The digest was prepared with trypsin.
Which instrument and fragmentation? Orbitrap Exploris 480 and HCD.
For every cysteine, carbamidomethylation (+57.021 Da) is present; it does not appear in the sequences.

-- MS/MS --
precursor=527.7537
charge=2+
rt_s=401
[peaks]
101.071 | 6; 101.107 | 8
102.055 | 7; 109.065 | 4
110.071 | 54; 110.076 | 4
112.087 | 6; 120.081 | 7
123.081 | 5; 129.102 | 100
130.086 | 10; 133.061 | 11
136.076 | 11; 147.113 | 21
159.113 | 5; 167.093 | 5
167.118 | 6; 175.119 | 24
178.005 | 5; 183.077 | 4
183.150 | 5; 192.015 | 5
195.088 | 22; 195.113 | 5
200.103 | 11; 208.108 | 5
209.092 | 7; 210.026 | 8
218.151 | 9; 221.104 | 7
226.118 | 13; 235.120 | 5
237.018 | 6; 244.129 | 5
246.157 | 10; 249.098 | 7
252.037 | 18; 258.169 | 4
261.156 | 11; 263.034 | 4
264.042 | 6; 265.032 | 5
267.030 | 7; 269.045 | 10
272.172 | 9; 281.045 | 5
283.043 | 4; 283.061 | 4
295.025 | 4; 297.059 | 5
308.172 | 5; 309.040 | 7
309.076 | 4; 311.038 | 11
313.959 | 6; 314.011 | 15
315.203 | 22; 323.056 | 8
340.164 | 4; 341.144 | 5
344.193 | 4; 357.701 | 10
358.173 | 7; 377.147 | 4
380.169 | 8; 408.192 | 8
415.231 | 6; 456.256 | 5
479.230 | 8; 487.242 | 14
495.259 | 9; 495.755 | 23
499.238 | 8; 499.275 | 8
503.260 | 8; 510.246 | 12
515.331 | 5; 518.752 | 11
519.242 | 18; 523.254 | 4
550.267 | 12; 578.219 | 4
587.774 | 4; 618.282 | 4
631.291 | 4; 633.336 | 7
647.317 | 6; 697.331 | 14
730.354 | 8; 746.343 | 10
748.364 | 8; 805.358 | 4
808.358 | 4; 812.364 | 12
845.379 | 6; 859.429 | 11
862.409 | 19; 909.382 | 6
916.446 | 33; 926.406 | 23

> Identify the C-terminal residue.
K, lysine.

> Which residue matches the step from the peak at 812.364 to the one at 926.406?
Observed 114.042, residue mass 114.043, matched to asparagine (N).

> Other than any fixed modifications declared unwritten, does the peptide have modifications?
Affirmative: oxidation on M7.

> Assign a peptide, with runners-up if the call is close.
KNDFAAM[Oxidation]NK (confidence 99%)

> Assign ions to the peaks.
mz,ion
101.107,a1
120.081,immonium F
129.102,y1-H2O
130.086,y1-NH3
147.113,y1
226.118,b2-NH3
244.129,y2-NH3
261.156,y2
340.164,b3-H2O
341.144,b3-NH3
344.193,y3-CH4SO
358.173,b3
377.147,NDF internal
408.192,y3
415.231,y4-CH4SO
479.230,y4
495.755,precursor-CH4SO^2+
518.752,precursor-H2O^2+
519.242,precursor-NH3^2+
550.267,y5
633.336,y6-CH4SO
647.317,b6
697.331,y6
730.354,b7-CH4SO
748.364,y7-CH4SO
812.364,y7
862.409,y8-CH4SO
909.382,y8-NH3
926.406,y8

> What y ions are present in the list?
y1, y2, y3, y4, y5, y6, y7 and y8.

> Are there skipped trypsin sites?
1 altogether: after K1.